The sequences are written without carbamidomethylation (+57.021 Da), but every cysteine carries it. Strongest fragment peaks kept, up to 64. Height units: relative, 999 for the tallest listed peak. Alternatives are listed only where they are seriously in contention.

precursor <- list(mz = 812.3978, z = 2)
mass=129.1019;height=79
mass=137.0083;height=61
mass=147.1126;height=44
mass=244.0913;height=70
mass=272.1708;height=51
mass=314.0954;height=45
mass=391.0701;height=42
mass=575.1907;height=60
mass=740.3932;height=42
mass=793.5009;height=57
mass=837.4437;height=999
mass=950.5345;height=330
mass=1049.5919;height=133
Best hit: DSEDQVLPPPLEER
Match probability: 90%
Modifications: none
Chemical formula: C69H110N18O27
Calculated monoisotopic mass: 1622.7788 Da
Mass error: +1.4 ppm
Matched intensity: 83%
Backbone bonds with an ion: 4 of 13
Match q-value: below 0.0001
Observed mass: 1622.781 Da
Order taken from the database: D1-Q5, P9-R14
Annotation:
ion	m/z
y7	837.44
y8	950.53
y9	1049.59
int. DQ	244.09
b5	575.19
b3-H2O	314.10
y6	740.39

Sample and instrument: The study covers Macaca mulatta and Rattus norvegicus. Conditions of this sample: material: dorsolateral prefrontal cortex; time: 7 years of age; age group: young; extract: heat-stable fraction, total lysate (unenriched). Proteins were cut into peptides with trypsin. Data acquired on Q Exactive.